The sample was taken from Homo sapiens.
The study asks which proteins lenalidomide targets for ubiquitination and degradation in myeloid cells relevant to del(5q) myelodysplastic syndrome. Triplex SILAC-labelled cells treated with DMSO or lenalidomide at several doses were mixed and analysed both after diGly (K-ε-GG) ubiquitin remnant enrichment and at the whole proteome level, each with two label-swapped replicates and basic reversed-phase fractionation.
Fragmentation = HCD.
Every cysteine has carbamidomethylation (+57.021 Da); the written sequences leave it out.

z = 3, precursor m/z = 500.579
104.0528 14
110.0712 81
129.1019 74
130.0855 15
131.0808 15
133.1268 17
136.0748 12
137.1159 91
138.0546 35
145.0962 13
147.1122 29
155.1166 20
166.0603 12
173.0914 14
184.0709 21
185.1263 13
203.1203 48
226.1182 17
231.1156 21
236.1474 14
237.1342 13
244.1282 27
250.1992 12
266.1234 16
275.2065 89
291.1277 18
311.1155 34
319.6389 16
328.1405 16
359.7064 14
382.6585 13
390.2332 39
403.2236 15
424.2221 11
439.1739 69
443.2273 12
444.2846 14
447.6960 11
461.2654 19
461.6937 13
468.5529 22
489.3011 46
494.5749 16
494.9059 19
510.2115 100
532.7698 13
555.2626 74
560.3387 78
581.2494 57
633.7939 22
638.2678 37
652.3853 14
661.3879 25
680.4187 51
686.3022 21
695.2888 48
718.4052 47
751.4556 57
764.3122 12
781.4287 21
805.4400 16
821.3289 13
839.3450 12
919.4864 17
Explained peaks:
147.11	y1 +K
275.21	y2 +K
390.23	y3 +D
489.30	y4 +V
560.34	y5 +A
661.39	y6 +T
718.41	y7 +G
359.71	y7++
805.44	y8 +S
403.22	y8++
919.49	y10 +GG
311.12	b2 +(ac)-MH
439.17	b3 +Q
510.21	b4 +A
581.25	b5 +A
291.13	b5++
638.27	b6 +G
319.64	b6++
695.29	b7 +G
839.35	b9 +SG
129.10	y1-H2O
130.09	y1-NH3
236.15	y4-H2O++
764.31	b8-H2O
382.66	b8-H2O++
821.33	b9-H2O
461.69	b10-H2O++
494.57	precursor-H2O+++
494.91	precursor-NH3+++
145.10	TA-CO internal
173.09	TA internal
244.13	DK internal
266.12	HQ internal
104.05	immonium M
110.07	immonium H
Shortlist:
1) (ac)-MHQAAGGSGTAVDKK - almost certain, 99%
Calculated mass: 1498.7198 Da | Intensity explained: 62% | Species: Homo sapiens | Observed mass: 1498.715 Da | Stretches of unproven order: M1-H2